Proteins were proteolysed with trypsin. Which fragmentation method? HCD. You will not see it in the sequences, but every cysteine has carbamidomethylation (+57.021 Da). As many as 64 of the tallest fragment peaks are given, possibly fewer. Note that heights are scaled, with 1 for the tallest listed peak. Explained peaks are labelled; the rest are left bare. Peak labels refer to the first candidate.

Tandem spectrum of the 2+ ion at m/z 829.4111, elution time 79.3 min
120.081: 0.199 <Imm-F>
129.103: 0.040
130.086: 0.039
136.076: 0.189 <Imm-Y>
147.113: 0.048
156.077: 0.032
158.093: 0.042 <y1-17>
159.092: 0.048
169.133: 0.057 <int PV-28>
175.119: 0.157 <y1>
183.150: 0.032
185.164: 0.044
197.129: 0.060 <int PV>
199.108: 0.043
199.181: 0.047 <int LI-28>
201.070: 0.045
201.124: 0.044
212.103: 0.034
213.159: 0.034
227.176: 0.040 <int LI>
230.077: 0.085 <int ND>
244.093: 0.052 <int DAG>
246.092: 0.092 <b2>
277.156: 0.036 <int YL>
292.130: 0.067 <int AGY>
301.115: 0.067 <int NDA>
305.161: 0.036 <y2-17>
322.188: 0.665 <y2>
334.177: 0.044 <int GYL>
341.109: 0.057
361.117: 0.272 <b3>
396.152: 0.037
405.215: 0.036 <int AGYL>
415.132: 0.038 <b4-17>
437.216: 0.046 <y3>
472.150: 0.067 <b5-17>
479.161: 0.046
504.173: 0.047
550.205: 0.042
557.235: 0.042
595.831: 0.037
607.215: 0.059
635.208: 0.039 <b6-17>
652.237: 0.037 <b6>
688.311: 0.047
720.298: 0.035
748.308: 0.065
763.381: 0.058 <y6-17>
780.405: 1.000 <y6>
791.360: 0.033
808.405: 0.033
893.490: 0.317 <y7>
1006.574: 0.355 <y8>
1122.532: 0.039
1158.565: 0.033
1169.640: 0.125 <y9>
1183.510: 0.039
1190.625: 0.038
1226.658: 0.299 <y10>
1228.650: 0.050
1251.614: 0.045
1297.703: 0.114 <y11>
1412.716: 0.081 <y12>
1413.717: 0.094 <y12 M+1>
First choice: MNDAGYLIPVFDFR
Confidence: near certain, 99%
Formula: C77H112N18O21S
Monoisotopic mass: 1656.7970 Da
Error: +6.4 ppm
Bonds covered: 10 of 13
Precursor neutral mass: 1656.808 Da
Peptide ends: one end was not made by the enzyme